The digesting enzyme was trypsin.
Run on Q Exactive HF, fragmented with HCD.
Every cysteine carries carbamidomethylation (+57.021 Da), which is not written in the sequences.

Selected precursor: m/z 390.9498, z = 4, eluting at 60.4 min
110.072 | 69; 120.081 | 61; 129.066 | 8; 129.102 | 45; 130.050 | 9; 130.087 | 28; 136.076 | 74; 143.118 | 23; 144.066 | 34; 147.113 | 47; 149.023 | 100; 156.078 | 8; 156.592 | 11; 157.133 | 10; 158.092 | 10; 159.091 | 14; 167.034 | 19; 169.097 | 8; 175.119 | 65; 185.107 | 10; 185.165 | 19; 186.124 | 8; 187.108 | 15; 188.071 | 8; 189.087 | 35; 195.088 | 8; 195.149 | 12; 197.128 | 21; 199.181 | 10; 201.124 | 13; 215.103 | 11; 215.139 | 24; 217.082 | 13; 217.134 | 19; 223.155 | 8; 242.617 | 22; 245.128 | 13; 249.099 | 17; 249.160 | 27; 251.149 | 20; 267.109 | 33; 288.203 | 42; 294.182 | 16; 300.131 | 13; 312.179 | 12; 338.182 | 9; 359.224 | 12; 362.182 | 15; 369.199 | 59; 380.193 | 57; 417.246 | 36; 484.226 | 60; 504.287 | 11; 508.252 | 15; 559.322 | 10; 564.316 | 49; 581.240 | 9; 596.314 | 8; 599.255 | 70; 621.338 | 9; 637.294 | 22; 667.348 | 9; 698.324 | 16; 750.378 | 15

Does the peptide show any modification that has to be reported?
Yes (deamidation on N10).

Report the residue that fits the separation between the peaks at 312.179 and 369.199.
The distance between the peaks is 57.020, which fits the residue mass of glycine (G), 57.021.

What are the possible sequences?
#1 LEHIQELVDN[+0.9840]GHR (confidence 99%)

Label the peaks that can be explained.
[(599.255, "y5"), (110.072, "immonium H"), (175.119, "y1"), (484.226, "y4"), (369.199, "y3"), (380.193, "b3"), (215.139, "a2"), (242.617, "y4²⁺"), (698.324, "y6"), (508.252, "internal-EHIQ"), (362.182, "b3-H2O"), (750.378, "b6"), (300.131, "y5²⁺"), (312.179, "y2"), (156.592, "y2²⁺"), (158.092, "y1-NH3"), (185.107, "y3²⁺"), (621.338, "b5"), (581.240, "y5-H2O")]

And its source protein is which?
Calponin-homology (CH) domain-containing protein (fln-1, U4PBJ9, Caenorhabditis elegans), residues 1276 to 1288.

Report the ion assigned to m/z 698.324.
The peak at m/z 698.324 belongs to y6, i.e. the last 6 residues (VDNGHR), charge 1+.

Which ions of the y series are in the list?
y1, y2, y3, y4, y5 and y6.

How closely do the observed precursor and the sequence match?
The calculated m/z equals 390.9496; accordingly, the error equals +0.6 ppm.